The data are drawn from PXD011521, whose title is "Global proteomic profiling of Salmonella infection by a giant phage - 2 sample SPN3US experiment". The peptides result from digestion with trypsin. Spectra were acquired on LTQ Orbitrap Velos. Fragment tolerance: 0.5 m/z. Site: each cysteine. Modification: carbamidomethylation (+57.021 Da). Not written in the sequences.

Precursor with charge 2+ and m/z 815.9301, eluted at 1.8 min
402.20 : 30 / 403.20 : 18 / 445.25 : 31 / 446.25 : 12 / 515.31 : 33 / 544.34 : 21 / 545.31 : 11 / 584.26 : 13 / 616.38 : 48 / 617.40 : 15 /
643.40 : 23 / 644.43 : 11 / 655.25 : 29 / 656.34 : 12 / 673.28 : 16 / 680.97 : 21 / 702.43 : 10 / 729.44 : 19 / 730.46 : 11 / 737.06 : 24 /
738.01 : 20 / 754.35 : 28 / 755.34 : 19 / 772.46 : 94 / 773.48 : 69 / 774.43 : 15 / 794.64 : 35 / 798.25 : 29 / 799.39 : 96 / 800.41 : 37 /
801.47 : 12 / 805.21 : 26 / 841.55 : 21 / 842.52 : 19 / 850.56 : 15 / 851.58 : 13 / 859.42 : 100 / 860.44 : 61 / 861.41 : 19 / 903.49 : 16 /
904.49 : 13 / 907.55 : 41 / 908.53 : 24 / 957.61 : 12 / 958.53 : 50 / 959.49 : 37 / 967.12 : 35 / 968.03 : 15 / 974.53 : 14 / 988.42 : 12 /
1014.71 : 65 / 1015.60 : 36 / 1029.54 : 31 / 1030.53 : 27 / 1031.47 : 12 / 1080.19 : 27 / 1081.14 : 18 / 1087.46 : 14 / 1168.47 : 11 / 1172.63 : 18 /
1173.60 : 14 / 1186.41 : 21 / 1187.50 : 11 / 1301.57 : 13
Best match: ESIEE(me)AVSEVVNALK (80%) / ESIE(me)EAVSEVVNALK (5%)
Too few site-determining ions to place the modification firmly.
Marked peaks (best match): {"445.25": "y4+", "544.34": "y5+", "643.40": "y6+", "772.46": "y7+", "859.42": "y8+", "958.53": "y9+", "1029.54": "y10+", "515.31": "y10++", "1172.63": "y11+", "1301.57": "y12+", "673.28": "b6+", "988.42": "b9+", "1087.46": "b10+", "584.26": "b5-H2O+", "655.25": "b6-H2O+", "754.35": "b7-H2O+", "1168.47": "b11-H2O+", "446.25": "y4+ iso1", "644.43": "y6+ iso1", "656.34": "b6-H2O+ iso1", "860.44": "y8+ iso1", "959.49": "y9+ iso1", "1173.60": "y11+ iso1"}